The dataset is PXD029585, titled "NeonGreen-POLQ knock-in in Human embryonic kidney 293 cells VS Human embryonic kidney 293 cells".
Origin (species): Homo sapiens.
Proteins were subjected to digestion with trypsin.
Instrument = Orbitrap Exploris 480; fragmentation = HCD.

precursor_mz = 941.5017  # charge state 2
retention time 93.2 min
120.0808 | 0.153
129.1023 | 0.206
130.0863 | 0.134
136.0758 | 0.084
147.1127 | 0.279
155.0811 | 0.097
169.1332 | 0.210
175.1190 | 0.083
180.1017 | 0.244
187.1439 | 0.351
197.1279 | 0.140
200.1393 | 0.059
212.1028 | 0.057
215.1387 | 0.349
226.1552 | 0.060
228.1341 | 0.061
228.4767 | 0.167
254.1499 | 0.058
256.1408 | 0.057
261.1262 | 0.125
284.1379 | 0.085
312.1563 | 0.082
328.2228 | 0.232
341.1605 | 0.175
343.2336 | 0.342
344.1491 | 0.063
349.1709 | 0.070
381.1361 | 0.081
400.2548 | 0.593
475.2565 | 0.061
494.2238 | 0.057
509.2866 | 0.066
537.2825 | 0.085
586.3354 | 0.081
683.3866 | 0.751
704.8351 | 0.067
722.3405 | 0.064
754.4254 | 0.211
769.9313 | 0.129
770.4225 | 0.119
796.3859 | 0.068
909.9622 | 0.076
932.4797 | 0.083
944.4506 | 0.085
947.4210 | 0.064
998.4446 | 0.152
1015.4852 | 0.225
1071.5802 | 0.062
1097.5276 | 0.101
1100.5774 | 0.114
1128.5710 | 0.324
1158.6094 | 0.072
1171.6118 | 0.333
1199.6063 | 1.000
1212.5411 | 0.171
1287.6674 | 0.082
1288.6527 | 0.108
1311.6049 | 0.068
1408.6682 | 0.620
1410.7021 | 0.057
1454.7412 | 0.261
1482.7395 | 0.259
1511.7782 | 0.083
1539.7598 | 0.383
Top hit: [Acetyl]-TAELREAMALAPWGPVK, probability 99%
Elemental formula: C85H136N22O24S
Calculated mass: 1880.9819 Da
Bonds covered: 9 of 16
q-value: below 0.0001
Source protein: Zinc finger protein 35 (ZNF35, P13682)
Protein's organism: Homo sapiens
Measured neutral mass: 1880.989 Da
Order not shown by the fragments: T1-E3, L4-M8, P15-V16
Ion assignments: 129.10 y1-H2O, 130.09 y1-NH3, 147.11 y1, 155.08 internal GP, 169.13 internal PV-CO, 197.13 internal PV, 254.15 internal GPV, 284.14 internal PW, 341.16 internal PWG, 343.23 y3, 344.15 b3, 400.25 y4, 537.28 internal PWGPV, 586.34 y5, 683.39 y6, 754.43 y7, 769.93 y14 2+, 796.39 b7-NH3, 944.45 b8, 1015.49 b9, 1100.58 a10, 1128.57 b10, 1171.61 a11, 1199.61 b11, 1454.74 a13, 1482.74 b13, 1539.76 b14